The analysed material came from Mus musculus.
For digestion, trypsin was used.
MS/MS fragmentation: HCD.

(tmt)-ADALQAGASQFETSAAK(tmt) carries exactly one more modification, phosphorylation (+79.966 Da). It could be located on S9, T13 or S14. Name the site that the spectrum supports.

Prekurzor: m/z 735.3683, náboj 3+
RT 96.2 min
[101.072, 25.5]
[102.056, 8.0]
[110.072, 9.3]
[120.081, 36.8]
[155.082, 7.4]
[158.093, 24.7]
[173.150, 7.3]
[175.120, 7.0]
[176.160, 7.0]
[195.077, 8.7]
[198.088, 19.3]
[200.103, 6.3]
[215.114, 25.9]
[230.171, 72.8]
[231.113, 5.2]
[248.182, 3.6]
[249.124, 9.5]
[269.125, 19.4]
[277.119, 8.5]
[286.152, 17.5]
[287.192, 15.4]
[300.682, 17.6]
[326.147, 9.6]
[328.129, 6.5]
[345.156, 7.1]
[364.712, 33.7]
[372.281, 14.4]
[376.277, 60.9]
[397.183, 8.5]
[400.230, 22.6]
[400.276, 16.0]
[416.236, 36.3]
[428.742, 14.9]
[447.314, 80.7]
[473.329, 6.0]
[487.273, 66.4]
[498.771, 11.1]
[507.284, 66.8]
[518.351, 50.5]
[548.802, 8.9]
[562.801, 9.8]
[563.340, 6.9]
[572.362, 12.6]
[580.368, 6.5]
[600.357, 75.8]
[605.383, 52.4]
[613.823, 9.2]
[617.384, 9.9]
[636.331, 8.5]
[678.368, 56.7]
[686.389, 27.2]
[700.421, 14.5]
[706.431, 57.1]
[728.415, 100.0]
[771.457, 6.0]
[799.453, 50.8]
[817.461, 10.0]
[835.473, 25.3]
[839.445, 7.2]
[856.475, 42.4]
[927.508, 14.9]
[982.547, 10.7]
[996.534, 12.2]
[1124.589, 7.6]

Putting the modification on S9 matches y5 at 706.431, y6 at 835.473 and y7 at 982.547; putting it on T13 does not. On the basis of y4 at 605.383, y5 at 706.431 and y6 at 835.473, the site that fits is S9, not S14. Site assignment: S9 ((tmt)-ADALQAGAS(ph)QFETSAAK(tmt)).

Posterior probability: 0.90
Annotation:
imm. Q: 101.072
imm. E: 102.056
imm. F: 120.081
QA internal: 200.103
cleaved tag: 230.171
FE-CO internal: 249.124
FE internal: 277.119
y1: 376.277
b2: 416.236
y2: 447.314
b3: 487.273
y3: 518.351
a4: 572.362
b4: 600.357
y4: 605.383
a5: 700.421
y5: 706.431
b5: 728.415
a6: 771.457
b6: 799.453
y6-H2O: 817.461
y6: 835.473
b7-NH3: 839.445
b7: 856.475
b8: 927.508
y7: 982.547
b9-H3PO4: 996.534
b10-H3PO4: 1124.589